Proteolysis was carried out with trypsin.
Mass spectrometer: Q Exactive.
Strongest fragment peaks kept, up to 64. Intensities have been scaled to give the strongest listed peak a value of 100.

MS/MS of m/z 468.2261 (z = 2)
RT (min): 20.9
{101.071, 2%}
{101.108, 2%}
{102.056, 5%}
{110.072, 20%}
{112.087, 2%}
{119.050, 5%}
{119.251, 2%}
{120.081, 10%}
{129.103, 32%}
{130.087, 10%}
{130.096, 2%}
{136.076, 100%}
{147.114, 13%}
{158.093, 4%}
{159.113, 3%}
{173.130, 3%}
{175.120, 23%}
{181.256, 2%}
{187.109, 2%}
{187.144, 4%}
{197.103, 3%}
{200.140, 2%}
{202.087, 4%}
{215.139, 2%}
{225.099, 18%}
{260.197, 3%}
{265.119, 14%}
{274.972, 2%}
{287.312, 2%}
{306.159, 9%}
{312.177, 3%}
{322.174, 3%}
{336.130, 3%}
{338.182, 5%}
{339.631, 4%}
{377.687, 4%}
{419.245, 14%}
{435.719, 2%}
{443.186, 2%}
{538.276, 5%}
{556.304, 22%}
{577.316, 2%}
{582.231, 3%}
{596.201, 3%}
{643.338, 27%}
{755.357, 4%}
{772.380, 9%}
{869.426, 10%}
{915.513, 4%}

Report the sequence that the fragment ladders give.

The neutral mass calculated from the precursor m/z 468.2261 and charge 2+ is 934.438 Da.

y series, reading in from the C-terminus, initial value water plus a proton (19.018):
y1 175.120: +156.102 = R
y2 306.159: +131.039 = M
y3 419.245: +113.086 = L/I
y4 556.304: +137.059 = H
y5 643.338: +87.034 = S
y6 772.380: +129.042 = E
Delta mass, final y ion to intact peptide (MH+): 163.06 = Y

This spectrum was matched to YESHIMR, which has a computed mass of 934.433 Da. The steps do not tell L from I, so the letters chosen there are not shown by the ladders.

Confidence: confident
Peak identities: 102.06 = immonium E, 110.07 = immonium H, 112.09 = immonium R-NH3, 136.08 = immonium Y, 158.09 = y1-NH3, 175.12 = y1, 197.10 = int(SH-CO), 225.10 = int(SH), 265.12 = a2, 306.16 = y2, 322.17 = y5++, 338.18 = int(SHI), 377.69 = y6-H2O++, 419.25 = y3, 556.30 = y4, 643.34 = y5, 755.36 = y6-NH3, 772.38 = y6